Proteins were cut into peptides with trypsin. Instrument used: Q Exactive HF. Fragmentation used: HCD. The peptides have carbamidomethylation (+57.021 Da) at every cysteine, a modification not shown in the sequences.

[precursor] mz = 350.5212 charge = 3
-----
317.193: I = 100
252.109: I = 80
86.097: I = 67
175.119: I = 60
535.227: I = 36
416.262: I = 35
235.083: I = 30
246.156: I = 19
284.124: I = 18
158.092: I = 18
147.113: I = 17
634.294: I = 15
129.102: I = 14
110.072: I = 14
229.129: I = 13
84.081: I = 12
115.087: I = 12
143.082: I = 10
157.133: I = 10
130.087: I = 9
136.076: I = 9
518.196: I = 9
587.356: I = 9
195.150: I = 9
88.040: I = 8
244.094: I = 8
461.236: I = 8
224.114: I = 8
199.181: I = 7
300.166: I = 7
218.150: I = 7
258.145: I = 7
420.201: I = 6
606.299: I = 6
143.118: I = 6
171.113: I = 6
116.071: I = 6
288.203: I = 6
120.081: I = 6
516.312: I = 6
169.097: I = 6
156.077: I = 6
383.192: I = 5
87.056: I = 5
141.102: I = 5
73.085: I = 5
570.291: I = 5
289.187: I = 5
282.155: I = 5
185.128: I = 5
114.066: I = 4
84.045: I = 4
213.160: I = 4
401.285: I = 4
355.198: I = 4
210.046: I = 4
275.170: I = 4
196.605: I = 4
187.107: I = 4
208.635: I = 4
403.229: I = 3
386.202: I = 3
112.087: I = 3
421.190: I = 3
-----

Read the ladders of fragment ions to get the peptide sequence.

A precursor at m/z 350.5212 with charge 3+ means a neutral mass of 1048.542 Da.

y series, C-terminal residue first, counted from water plus a proton (19.018):
y1 175.119: +156.101 = R
y2 246.156: +71.037 = A
y3 317.193: +71.037 = A
y4 416.262: +99.069 = V
Last y ion to MH+: 633.29 = an unassigned stretch

b series (read from the N-terminus; start 1.007, a proton):
b2 252.109: +251.102 = perhaps H + N (order unknown)
b4 420.201: +168.092 = perhaps A + P (order unknown)
b5 535.227: +115.026 = D
b6 634.294: +99.067 = V

Sequence with mass gaps: <gap 251.102><gap 168.092>DVVAAR.

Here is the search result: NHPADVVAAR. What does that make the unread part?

251.102: NH, 251.102 by calculation
168.092: PA, 168.090 by calculation
The whole peptide comes to 1048.541 Da, against 1048.542 measured.

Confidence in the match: 99%
Fragment assignments: 87.056 = a1+, 88.040 = D immonium, 110.072 = H immonium, 112.087 = R-NH3 immonium, 115.087 = AA-CO internal, 141.102 = PA-CO internal, 143.082 = AA internal, 143.118 = VA-CO internal, 158.092 = y1-NH3+, 169.097 = PA internal, 171.113 = VA internal, 175.119 = y1+, 208.635 = y4++, 224.114 = a2+, 229.129 = y2-NH3+, 235.083 = b2-NH3+, 246.156 = y2+, 252.109 = b2+, 284.124 = PAD internal, 300.166 = y3-NH3+, 317.193 = y3+, 383.192 = PADV internal, 416.262 = y4+, 420.201 = b4+, 518.196 = b5-NH3+, 535.227 = b5+, 606.299 = a6+, 634.294 = b6+